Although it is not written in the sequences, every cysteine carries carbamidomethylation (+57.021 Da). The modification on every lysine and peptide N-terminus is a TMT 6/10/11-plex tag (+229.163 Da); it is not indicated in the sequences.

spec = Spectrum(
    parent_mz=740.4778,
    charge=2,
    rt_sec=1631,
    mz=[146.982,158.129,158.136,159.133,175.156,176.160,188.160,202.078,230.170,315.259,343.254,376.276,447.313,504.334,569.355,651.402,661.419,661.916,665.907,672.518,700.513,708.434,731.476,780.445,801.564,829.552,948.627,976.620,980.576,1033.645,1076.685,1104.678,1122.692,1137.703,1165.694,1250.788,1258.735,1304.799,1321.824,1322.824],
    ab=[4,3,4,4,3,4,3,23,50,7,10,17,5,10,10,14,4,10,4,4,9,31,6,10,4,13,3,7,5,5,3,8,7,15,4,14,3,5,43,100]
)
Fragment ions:
230.170: intact tag
315.259: a1
343.254: b1
376.276: y1
447.313: y2
504.334: y3
569.355: y6++
651.402: y4
672.518: a2
700.513: b2
731.476: prec-H2O++
780.445: y5
801.564: a3
829.552: b3
948.627: a4
976.620: b4
1033.645: b5
1076.685: a6
1104.678: b6
1137.703: y6
Top hit: IKEFGAK
Certainty: high
Also possible: none close
Elemental formula: C61[13C]12H121N12[15N]3O16
Precursor error: -1.3 ppm
Matched intensity: 43%
Cleavages seen: 6 of 6
Measured neutral mass: 1478.941 Da

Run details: Sample species: Chryseobacterium sp. P567. Protein cleavage by trypsin. MS instrument: Orbitrap Exploris 480 | fragmentation: HCD.